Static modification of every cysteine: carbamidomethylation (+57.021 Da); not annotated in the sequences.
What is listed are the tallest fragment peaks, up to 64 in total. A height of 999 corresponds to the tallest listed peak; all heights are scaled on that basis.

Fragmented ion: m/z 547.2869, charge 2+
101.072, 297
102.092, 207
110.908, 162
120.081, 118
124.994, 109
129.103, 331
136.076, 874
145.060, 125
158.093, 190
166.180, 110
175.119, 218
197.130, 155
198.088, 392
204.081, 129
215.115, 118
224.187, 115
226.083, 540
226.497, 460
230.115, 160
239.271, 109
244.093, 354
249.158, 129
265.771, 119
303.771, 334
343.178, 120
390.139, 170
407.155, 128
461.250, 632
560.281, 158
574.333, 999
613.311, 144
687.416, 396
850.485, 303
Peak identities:
y1+ +R	175.119
y4+ +TQG	461.250
y5+ +L	574.333
y6+ +I	687.416
y7+ +Y	850.485
b2+ +QD	244.093
b3+ +Y	407.155
y1-NH3+	158.093
y2-NH3+	215.115
y3-NH3+	343.178
b2-H2O+	226.083
a1+	101.072
internal TQ	230.115
imm(Y)	136.076
Possible sequences: {"QDYILTQGR": 0.99}
Elemental formula: C47H76N14O16 | Calculated monoisotopic mass: 1092.5564 Da | Precursor mass error: +2.6 ppm | Cleavages seen: 5 of 8 | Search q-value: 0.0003 | Source protein: Fat-body protein 1 (Fbp1, Q04691) | Species: Drosophila melanogaster | Neutral mass: 1092.559 Da | Residues the ladder does not order: Q1-D2, T6-G8

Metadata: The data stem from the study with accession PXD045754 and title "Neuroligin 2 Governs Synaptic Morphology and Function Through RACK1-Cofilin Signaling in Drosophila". Sample from Drosophila melanogaster. Pull-down of protein complexes from Drosophila adult head lysates with GFP-Trap agarose or GST antibody plus Protein A/G agarose; trypsin digestion; LC-MS/MS on Q Exactive; searched against UniProt Drosophila proteins. Conditions of this sample: extract: affinity pull-down. The digesting enzyme was trypsin. Which instrument and fragmentation? Q Exactive and HCD.